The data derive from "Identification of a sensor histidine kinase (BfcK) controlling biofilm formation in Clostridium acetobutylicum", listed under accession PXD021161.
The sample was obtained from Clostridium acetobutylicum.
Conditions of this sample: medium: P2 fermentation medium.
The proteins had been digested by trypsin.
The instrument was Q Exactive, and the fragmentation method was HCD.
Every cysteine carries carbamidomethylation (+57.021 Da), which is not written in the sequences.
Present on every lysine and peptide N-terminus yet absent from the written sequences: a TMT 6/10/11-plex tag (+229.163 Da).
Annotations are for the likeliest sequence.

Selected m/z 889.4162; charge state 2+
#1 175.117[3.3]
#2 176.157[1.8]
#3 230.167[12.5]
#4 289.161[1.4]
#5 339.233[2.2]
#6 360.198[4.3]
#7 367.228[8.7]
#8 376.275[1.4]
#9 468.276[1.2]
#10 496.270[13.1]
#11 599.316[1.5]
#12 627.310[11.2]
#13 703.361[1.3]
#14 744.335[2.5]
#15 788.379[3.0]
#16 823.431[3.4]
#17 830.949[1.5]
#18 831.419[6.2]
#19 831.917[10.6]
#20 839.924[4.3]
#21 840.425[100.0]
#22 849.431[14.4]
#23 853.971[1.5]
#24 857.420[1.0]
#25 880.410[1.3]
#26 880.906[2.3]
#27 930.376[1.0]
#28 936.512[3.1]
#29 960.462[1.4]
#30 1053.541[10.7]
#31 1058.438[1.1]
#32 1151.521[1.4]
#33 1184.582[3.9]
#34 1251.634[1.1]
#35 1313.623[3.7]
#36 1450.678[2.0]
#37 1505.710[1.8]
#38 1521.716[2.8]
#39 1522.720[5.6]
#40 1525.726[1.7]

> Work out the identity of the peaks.
175.12: y1 +R
289.16: y2 +N
360.20: y3 +A
1151.52: y10
367.23: b1 +H
496.27: b2 +E
627.31: b3 +M
823.43: b5 +PV
936.51: b6 +I
1251.63: b9 +SNN
744.34: y7-H3PO4
857.42: y8-H3PO4
1053.54: y10-H3PO4
1184.58: y11-H3PO4
1313.62: y12-H3PO4
339.23: a1
468.28: a2
599.32: a3
840.43: prec-H3PO4++
880.41: prec-H2O++
880.91: prec-NH3++
230.17: tag ion

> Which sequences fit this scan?
#1 HEMPVISNNS(+79.97)ANR (prob. 0.90)
#2 HEMPVIS(+79.97)NNSANR (prob. 0.10)
The site of the modification is ambiguous.

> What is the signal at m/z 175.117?
That's y1 at m/z 175.117, in other words the last residue (R), charge 1+.

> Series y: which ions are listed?
y1, y2, y3 and y10.

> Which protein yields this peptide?
Aspartate-semialdehyde dehydrogenase (asd, Q97N16), residues 105 to 117.

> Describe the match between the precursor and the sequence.
Compared with the calculated m/z (889.4163), the error amounts to -0.2 ppm.